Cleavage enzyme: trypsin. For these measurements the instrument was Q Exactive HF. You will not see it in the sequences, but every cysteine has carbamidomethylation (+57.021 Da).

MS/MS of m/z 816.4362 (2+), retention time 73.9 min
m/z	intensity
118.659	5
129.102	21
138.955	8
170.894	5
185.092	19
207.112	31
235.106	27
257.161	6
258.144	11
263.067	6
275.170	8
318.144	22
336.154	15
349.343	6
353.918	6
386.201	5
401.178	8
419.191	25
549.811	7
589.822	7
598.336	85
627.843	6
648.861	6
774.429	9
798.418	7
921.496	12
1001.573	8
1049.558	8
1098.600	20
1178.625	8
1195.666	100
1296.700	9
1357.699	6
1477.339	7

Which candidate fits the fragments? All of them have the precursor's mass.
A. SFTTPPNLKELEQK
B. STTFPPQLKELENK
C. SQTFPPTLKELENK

A - SFTTPPNLKELEQK. The counts of b and y ions that match are 12 for A, 5 for B and 0 for C.

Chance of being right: 99%
What each peak is:
275.17  y2
774.43  y6
1001.57  y8
1098.60  y9
549.81  y9++
1195.67  y10
598.34  y10++
1296.70  y11
648.86  y11++
235.11  b2
336.15  b3
1357.70  b12
129.10  y1-H2O
257.16  y2-H2O
258.14  y2-NH3
386.20  y3-H2O
1178.63  y10-NH3
589.82  y10-NH3++
318.14  b3-H2O
419.19  b4-H2O
207.11  a2